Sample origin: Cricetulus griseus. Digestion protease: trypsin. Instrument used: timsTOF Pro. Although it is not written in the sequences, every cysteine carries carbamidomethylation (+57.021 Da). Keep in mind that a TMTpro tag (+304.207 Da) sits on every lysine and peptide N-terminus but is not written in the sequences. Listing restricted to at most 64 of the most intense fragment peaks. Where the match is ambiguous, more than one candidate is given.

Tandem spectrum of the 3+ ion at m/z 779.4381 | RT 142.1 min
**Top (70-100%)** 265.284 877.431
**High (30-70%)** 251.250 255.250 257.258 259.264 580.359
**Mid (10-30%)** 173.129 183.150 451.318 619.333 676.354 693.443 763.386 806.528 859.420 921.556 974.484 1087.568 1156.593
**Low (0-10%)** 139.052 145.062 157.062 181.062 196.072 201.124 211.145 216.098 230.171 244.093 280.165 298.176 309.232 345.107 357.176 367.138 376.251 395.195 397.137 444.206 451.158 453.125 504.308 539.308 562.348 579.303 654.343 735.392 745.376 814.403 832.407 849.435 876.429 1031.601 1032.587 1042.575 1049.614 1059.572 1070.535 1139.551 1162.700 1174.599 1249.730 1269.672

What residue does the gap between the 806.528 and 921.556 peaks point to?
Measured gap 115.028 versus residue mass 115.027: a match to aspartate (D).

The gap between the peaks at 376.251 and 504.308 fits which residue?
The distance between the peaks is 128.057, which fits the residue mass of glutamine (Q), 128.059.

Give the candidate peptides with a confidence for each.
AQDGSNPLSLQDLIEK, almost certain, 99%

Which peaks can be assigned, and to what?
145.062 = int(GS), 173.129 = int(LS-CO), 183.150 = int(PL-CO), 201.124 = int(LS), 211.145 = int(PL), 216.098 = int(QD-CO), 244.093 = int(QD), 280.165 = int(PLS-H2O), 298.176 = int(PLS), 357.176 = int(LQD), 376.251 = b_1, 444.206 = int(SLQD), 451.318 = y_1, 504.308 = b_2, 562.348 = y_2-H2O, 580.359 = y_2, 619.333 = b_3, 654.343 = int(PLSLQD), 676.354 = b_4, 693.443 = y_3, 735.392 = a_5, 745.376 = b_5-H2O, 763.386 = b_5, 806.528 = y_4, 849.435 = a_6, 859.420 = b_6-H2O, 877.431 = b_6, 921.556 = y_5, 974.484 = b_7, 1031.601 = y_6-H2O, 1032.587 = y_6-NH3, 1049.614 = y_6, 1059.572 = a_8, 1070.535 = b_8-NH3, 1087.568 = b_8, 1156.593 = b_9-H2O, 1162.700 = y_7, 1174.599 = b_9, 1249.730 = y_8, 1269.672 = b_10-H2O

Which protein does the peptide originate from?
Protein transport protein Sec31A (Sec31a, A0A9J7KCA8), residues 708 to 723; it is shared, with other genes numbering 1.